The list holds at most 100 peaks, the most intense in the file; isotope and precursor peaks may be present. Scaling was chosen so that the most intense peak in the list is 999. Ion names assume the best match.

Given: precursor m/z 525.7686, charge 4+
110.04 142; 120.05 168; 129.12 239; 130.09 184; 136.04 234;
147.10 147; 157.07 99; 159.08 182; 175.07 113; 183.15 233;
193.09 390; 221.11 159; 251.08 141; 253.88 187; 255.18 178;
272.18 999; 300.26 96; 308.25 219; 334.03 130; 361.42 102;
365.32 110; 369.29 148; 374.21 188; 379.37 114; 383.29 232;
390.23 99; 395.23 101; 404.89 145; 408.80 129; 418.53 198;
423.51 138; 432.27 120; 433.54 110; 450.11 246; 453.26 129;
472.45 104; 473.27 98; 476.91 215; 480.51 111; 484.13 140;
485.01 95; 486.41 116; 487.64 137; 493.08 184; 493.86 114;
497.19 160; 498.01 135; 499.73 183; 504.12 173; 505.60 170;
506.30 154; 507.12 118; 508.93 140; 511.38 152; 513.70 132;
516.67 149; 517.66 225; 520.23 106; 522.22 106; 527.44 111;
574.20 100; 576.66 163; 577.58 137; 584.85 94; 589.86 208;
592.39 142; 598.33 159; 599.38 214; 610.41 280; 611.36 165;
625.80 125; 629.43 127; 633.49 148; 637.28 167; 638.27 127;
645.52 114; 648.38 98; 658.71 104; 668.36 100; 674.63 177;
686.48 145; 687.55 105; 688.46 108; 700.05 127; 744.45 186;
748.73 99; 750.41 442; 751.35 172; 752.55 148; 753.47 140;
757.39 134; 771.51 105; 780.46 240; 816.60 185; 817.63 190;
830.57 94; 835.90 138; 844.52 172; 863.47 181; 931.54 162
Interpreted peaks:
m/z 147.10: y(1) +K
m/z 365.32: y(3) +FA
m/z 599.38: y(5) +PH
m/z 686.48: y(6) +S
m/z 757.39: y(7) +A
m/z 844.52: y(8) +S
m/z 931.54: y(9) +S
m/z 700.05: y(14)++
m/z 221.11: b(2) +GY
m/z 334.03: b(3) +I
m/z 193.09: a(2)
m/z 110.04: imm. H
m/z 120.05: imm. F
m/z 136.04: imm. Y
Likeliest peptide: GYIPLSAHSTAASSASPHFAK, very strong
Chemical formula: C94H142N26O29
Mass error: +0.8 ppm
Backbone bonds with an ion: 10 of 20
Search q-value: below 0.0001
Protein match: P-type Cu(+) transporter (PMCAA1, A0A125YSP6)
Residues: 1000-1020
Species: Toxoplasma gondii
Precursor neutral mass: 2099.045 Da
Residues the ladder does not order: G1-Y2, P4-A7, H8-A12, P17-H18, F19-A20

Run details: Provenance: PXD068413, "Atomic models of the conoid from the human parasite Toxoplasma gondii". The sample was sourced from Toxoplasma gondii. The proteins had been digested by trypsin. Spectra were acquired on Orbitrap Eclipse. Fragment m/z values are accurate only to about 0.5.